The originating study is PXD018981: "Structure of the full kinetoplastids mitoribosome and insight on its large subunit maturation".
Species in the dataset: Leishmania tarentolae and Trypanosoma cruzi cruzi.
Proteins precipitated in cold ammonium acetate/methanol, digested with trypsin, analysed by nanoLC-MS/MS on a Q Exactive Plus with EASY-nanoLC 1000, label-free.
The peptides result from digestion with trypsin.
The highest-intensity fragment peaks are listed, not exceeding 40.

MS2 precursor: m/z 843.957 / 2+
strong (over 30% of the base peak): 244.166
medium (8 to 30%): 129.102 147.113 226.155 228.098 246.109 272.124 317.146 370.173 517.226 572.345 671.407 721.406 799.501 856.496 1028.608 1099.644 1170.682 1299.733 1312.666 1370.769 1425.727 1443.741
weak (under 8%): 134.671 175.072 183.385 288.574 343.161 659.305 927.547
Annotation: 129.102 y1-H2O, 147.113 y1, 175.072 b2, 226.155 y2-H2O, 228.098 b3-H2O, 244.166 y2, 246.109 b3, 272.124 internal AAE, 317.146 b4, 343.161 internal AAAE, 370.173 b5-H2O, 517.226 b6, 572.345 y5, 659.305 b8, 671.407 y6, 721.406 y14++, 799.501 y7, 1028.608 y9, 1099.644 y10, 1170.682 y11, 1299.733 y12, 1312.666 b14-H2O, 1370.769 y13, 1425.727 b15-H2O, 1443.741 b15
Likeliest peptide: SSAAAEAAQTKVQSIPK (99%)
Formula: C71H123N21O26
Bonds covered: 12 of 16
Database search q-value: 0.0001
Measured neutral mass: 1685.899 Da
Residues the ladder does not order: Q9-T10, Q13-I15